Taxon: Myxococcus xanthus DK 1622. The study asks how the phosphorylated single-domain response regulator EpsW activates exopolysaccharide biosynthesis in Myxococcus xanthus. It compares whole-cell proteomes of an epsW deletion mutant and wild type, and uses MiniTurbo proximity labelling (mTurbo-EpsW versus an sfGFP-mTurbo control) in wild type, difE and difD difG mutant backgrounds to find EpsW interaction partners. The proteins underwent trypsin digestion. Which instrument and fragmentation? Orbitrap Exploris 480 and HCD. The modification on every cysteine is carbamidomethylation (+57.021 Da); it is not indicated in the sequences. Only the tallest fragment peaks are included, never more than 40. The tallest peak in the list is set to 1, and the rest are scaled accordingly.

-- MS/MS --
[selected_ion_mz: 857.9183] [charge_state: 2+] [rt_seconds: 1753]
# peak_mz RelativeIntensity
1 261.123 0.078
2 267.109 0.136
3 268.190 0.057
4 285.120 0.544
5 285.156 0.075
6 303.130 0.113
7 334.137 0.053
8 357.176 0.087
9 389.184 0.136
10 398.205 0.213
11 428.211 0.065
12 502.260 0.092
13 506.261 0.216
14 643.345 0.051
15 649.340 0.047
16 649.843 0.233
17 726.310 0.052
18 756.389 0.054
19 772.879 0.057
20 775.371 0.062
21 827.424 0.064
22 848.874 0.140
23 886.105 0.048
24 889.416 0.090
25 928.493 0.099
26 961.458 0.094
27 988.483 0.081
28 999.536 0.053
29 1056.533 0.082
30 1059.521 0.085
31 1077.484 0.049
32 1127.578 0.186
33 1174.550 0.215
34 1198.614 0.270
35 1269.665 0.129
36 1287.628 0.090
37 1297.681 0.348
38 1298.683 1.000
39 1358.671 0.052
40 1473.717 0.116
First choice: LQDAIDAVNGWELDR [0.90]
Elemental formula: C74H115N21O26; Error: -5.9 ppm; Explained intensity: 16%; Cleavages seen: 8 of 14; Taxon: Myxococcus xanthus; Stretches of unproven order: L1-Q2, G10-R15
Marked peaks:
- 357.176: b3
- 428.211: b4
- 775.371: y6
- 889.416: y7
- 988.483: y8
- 1059.521: y9
- 1174.550: y10
- 1287.628: y11
- 1358.671: y12
- 1473.717: y13